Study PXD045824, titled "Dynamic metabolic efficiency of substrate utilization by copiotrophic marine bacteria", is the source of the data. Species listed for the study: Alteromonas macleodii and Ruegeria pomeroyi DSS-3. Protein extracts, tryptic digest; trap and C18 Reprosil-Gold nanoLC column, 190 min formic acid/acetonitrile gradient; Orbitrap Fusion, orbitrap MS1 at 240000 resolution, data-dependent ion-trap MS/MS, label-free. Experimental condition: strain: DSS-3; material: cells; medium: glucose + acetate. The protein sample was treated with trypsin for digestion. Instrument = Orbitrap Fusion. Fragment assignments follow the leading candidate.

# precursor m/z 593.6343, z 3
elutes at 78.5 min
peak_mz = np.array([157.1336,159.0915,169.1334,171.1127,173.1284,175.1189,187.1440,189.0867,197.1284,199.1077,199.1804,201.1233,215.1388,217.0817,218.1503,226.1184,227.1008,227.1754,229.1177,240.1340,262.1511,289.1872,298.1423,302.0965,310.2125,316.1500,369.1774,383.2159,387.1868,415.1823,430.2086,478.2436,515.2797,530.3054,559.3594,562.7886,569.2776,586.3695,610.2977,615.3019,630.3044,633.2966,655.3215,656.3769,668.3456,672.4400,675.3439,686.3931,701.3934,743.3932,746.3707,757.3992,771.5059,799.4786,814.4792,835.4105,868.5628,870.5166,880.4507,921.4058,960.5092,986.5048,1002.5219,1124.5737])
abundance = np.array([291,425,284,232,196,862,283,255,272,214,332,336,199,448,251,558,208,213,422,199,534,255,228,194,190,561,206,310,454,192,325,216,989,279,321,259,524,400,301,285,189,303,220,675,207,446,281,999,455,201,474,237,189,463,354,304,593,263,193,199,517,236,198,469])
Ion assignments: 218.1503 is y2 +AK | 289.1872 is y3 +A | 515.2797 is y5 +PE | 630.3044 is y6 +D | 743.3932 is y7 +I | 880.4507 is y8 +H | 1124.5737 is y10 +PF | 562.7886 is y10²⁺ | 675.3439 is y12²⁺ +PQ | 430.2086 is b3 +KWD | 655.3215 is b5 +PQ | 201.1233 is y2-NH3 | 159.0915 is immonium W
Candidates, best first:
1. KWDPQPFHIDPEAAK (high)
PTMs: none
From protein: MaoC domain protein (SPO0814, Q5LV88)
Position in protein: 32-46
Taxon: Ruegeria pomeroyi
Likely co-fragmented peptide: IDQRFPLDQVADAHR, charge 3, m/z 594.30; its peaks: 175.1189 is y1 | 229.1177 is b2 | 383.2159 is y3 | 569.2776 is y5 | 668.3456 is y6 | 757.3992 is b6